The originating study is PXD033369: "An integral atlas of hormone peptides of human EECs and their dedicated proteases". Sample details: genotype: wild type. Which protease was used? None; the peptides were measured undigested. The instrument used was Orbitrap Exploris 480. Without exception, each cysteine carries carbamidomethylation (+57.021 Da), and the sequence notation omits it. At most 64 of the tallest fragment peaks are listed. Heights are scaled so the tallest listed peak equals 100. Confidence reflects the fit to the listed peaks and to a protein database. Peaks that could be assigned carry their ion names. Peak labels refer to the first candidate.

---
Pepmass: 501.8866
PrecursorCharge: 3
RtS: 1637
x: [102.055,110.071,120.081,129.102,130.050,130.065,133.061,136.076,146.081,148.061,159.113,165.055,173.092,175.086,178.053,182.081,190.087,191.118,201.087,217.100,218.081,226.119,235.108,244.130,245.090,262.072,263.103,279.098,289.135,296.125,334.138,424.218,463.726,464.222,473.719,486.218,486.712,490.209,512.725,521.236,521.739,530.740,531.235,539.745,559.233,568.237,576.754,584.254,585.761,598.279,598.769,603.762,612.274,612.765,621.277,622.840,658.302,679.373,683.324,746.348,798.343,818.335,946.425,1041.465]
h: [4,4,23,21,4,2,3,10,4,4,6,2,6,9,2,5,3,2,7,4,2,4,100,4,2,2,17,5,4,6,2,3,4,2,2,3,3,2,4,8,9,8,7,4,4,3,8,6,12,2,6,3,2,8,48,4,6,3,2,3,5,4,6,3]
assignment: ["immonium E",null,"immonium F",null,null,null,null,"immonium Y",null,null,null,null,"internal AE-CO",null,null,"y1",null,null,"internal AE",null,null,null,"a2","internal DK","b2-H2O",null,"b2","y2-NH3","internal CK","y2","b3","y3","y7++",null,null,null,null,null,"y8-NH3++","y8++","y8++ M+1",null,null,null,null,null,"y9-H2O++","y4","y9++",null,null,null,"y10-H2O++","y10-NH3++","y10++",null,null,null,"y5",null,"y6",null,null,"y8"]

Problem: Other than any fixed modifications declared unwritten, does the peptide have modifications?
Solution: No reportable modification.

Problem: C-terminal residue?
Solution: Tyrosine [Y].

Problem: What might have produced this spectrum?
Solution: DFAEDKDVCKNY
Estimated confidence: very high, 99%

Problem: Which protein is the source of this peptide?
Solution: Albumin (ALB, P02769, Bos taurus), residues 331 to 342.